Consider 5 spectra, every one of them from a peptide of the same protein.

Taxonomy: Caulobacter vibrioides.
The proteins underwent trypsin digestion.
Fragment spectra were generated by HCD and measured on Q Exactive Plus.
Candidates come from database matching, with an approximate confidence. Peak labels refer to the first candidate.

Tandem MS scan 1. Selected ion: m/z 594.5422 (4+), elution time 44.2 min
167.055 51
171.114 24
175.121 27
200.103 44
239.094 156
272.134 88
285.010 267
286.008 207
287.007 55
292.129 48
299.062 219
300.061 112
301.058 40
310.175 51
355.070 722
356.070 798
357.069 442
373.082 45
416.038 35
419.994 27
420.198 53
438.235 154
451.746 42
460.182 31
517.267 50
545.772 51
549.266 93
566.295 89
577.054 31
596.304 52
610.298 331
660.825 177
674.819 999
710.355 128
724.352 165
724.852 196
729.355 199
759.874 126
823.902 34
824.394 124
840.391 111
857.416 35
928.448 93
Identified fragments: 272.13 (b2) | 292.13 (GAY internal) | 310.18 (y2) | 438.24 (y4) | 451.75 (b7^2) | 517.27 (b8^2) | 545.77 (b9^2) | 549.27 (y5-17) | 566.30 (y5) | 610.30 (b10^2) | 674.82 (b11^2) | 724.35 (b12^2) | 724.85 (b12^2 13C) | 729.36 (y6) | 759.87 (b13^2) | 823.90 (b14^2) | 840.39 (y7-17) | 857.42 (y7) | 928.45 (y8)
Peptide: RDDRVFLMGEEVAQYQGAYK
Confidence in the match: 99%

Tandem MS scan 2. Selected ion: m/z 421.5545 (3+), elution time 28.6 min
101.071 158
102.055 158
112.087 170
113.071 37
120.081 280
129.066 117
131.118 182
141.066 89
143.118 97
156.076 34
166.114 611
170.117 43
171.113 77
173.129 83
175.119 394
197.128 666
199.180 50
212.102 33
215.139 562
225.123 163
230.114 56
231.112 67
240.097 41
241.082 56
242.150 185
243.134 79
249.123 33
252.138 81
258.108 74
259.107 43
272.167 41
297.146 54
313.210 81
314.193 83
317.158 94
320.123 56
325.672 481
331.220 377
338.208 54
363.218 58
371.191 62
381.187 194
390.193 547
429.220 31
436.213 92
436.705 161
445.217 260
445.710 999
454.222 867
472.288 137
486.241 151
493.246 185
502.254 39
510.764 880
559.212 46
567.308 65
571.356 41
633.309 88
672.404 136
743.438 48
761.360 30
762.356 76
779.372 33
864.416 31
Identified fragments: 101.07 (Imm-Q) | 102.06 (a1) | 112.09 (Imm-R-17) | 120.08 (Imm-F) | 166.11 (y2^2) | 175.12 (y1) | 215.14 (a2) | 225.12 (b2-18) | 230.11 (QE-28 internal) | 240.10 (QE-18 internal) | 242.15 (LQ internal) | 243.13 (b2) | 252.14 (y4^2) | 258.11 (QE internal) | 313.21 (y2-18) | 314.19 (y2-17) | 317.16 (y5-17^2) | 320.12 (FGD internal) | 325.67 (y5^2) | 331.22 (y2) | 338.21 (b3-18) | 371.19 (LQE internal) | 381.19 (y6-18^2) | 390.19 (y6^2) | 429.22 (y3-17) | 445.22 (y7-18^2) | 445.71 (y7-17^2) | 454.22 (y7^2) | 486.24 (y4-17) | 502.25 (y8-17^2) | 510.76 (y8^2) | 567.31 (y9^2) | 633.31 (y5-17) | 762.36 (y6-17) | 779.37 (y6)
Peptide: ELLQEFGDRR
Confidence in the match: 99%

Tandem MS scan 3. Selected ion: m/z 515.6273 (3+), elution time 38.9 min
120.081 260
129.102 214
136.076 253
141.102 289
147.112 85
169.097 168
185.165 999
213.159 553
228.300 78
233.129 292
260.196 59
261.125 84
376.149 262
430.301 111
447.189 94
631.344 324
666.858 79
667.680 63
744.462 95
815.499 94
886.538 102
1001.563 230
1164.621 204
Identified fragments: 129.10 (y1-18) | 136.08 (Imm-Y) | 141.10 (AP-28 internal) | 147.11 (y1) | 169.10 (AP internal) | 185.17 (a2) | 213.16 (b2) | 233.13 (PY-28 internal) | 260.20 (y2) | 261.13 (PY internal) | 376.15 (PYD internal) | 430.30 (y4) | 447.19 (APYD internal) | 631.34 (y12^2) | 666.86 (y13^2) | 744.46 (y7) | 815.50 (y8) | 886.54 (y9) | 1001.56 (y10) | 1164.62 (y11)
Peptide: VIAPYDAADAKGLLK
Confidence in the match: 99%

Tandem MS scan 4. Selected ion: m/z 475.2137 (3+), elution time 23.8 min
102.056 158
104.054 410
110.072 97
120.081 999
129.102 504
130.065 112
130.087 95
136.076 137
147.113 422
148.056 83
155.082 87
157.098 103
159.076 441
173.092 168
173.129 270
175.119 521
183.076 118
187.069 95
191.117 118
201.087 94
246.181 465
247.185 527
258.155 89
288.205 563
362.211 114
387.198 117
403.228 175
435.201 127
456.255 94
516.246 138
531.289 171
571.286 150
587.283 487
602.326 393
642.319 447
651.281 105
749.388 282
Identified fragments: 102.06 (Imm-E) | 104.05 (Imm-M) | 159.08 (a2) | 175.12 (y1) | 187.07 (b2) | 435.20 (y3) | 456.26 (b4) | 571.29 (b5) | 642.32 (b6)
Peptide: DALRDAM[+15.9949]AEEMR
Confidence in the match: 90%
Other contenders: DALRDAMAEEM[+15.9949]R [10%]
The site of the modification is ambiguous.
Likely also present: EAFAQDLR [z=2] - 201.09 (b2) | 288.21 (y2) | 403.23 (y3) | 531.29 (y4) | 602.33 (y5) | 749.39 (y6)

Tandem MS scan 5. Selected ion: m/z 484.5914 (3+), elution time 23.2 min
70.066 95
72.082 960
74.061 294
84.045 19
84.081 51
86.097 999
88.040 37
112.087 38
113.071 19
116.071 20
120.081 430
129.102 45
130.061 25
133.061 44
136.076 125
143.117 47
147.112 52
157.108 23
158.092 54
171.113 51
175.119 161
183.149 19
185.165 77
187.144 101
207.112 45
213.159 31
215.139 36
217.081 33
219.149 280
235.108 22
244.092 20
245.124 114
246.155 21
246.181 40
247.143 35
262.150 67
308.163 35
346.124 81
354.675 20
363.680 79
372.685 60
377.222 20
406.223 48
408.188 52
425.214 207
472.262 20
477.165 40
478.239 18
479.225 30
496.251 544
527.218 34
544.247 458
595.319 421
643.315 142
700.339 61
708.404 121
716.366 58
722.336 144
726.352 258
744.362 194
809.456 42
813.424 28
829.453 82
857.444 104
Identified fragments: 72.08 (Imm-V) | 74.06 (Imm-T) | 84.05 (Imm-Q-17) | 86.10 (Imm-L/I) | 88.04 (Imm-D) | 112.09 (Imm-R-17) | 136.08 (Imm-Y) | 143.12 (VA-28 internal) | 157.11 (y1-18) | 158.09 (y1-17) | 171.11 (VA internal) | 175.12 (y1) | 185.17 (LV-28 internal) | 187.14 (TL-28 internal) | 207.11 (AY-28 internal) | 213.16 (LV internal) | 215.14 (TL internal) | 235.11 (AY internal) | 245.12 (y2-17) | 262.15 (y2) | 363.68 (b7-18^2) | 372.69 (b7^2) | 408.19 (y3-17) | 425.21 (y3) | 478.24 (y4-18) | 479.23 (y4-17) | 496.25 (y4) | 527.22 (b5-17) | 544.25 (b5) | 595.32 (y5) | 643.32 (b6) | 708.40 (y6) | 716.37 (a7) | 726.35 (b7-18) | 744.36 (b7) | 809.46 (y7) | 829.45 (a8) | 857.44 (b8)
Peptide: RQGSDVTLVAYSR
Confidence in the match: 99%

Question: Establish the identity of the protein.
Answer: Pyruvate dehydrogenase E1 component subunit beta (CCNA_01800, A0A0H3C950).

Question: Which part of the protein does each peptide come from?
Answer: DALRDAMAEEMR (132-143), RDDRVFLMGEEVAQYQGAYK (144-163), ELLQEFGDRR (167-176), VIAPYDAADAKGLLK (269-283), RQGSDVTLVAYSR (324-336).

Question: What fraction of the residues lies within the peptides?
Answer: In residues: 70 of 450, or 16%.